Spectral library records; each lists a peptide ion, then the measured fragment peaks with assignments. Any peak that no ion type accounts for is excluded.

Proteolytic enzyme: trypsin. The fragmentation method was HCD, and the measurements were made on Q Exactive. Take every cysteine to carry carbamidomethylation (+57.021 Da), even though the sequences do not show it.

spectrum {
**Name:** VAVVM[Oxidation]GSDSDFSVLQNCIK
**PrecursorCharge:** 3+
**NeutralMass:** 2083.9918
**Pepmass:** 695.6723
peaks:
1193.504,233 = b12-H2O
977.424,413 = b10
961.517,219 = y8
874.482,176 = y7
775.413,999 = y6
662.328,620 = y5
645.302,259 = y5-NH3
534.270,479 = y4
516.285,242 = b5
420.227,305 = y3
417.217,217 = internal-AVVM[Oxidation]
270.181,460 = b3
260.197,384 = y2
247.111,153 = internal-VM[Oxidation]
242.150,182 = internal-LQ
171.113,374 = b2
147.113,410 = y1
}
Conf.: 99%

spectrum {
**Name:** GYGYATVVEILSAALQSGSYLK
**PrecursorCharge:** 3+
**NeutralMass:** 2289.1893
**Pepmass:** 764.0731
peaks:
1237.679,203 = y12
1124.593,525 = y11
1053.525,84 = b10
1037.565,206 = y10
1035.511,108 = b10-H2O
966.525,401 = y9
940.439,189 = b9
922.431,187 = b9-H2O
895.489,361 = y8
793.388,114 = b8-H2O
782.403,383 = y7
712.329,117 = b7
694.320,166 = b7-H2O
654.345,554 = y6
595.251,88 = b6-H2O
567.312,291 = y5
510.292,115 = y4
441.176,84 = b4
423.261,174 = y3
413.182,99 = a4
278.113,272 = b3
260.196,183 = y2
242.149,94 = internal-LQ
230.113,139 = internal-SAA
229.118,189 = internal-VE
221.092,317 = b2
201.123,52 = internal-TV
199.144,46 = internal-VV
193.097,999 = a2
183.113,46 = internal-TV-H2O
159.076,53 = internal-SA
}
Conf.: 99%

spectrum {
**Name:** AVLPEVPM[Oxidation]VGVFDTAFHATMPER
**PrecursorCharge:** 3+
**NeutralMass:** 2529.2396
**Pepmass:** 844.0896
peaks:
1677.804,113 = y15
1578.736,190 = y14
1521.709,72 = y13
1422.646,292 = y12
1275.578,154 = y11
1160.550,161 = y10
1059.504,95 = y9
988.465,127 = y8
961.951,519 = y17^2+i
961.449,379 = y17^2
929.450,306 = y17-CH4SO^2
841.397,220 = y7
839.907,96 = y15^2+i
839.404,76 = y15^2
790.372,104 = y14^2+i
789.871,80 = y14^2
704.338,256 = y6
633.302,177 = y5
532.254,97 = y4
500.253,100 = internal-PM[Oxidation]VGV
421.202,84 = y7^2
401.214,239 = y3
401.185,101 = internal-PM[Oxidation]VG
344.163,200 = y6-NH3^2
340.186,132 = internal-LPE
326.171,460 = internal-PEV
284.196,78 = b3
245.095,386 = internal-PM[Oxidation]
227.102,999 = internal-PE
199.107,239 = internal-PE-CO
175.119,110 = y1
}
Conf.: 99%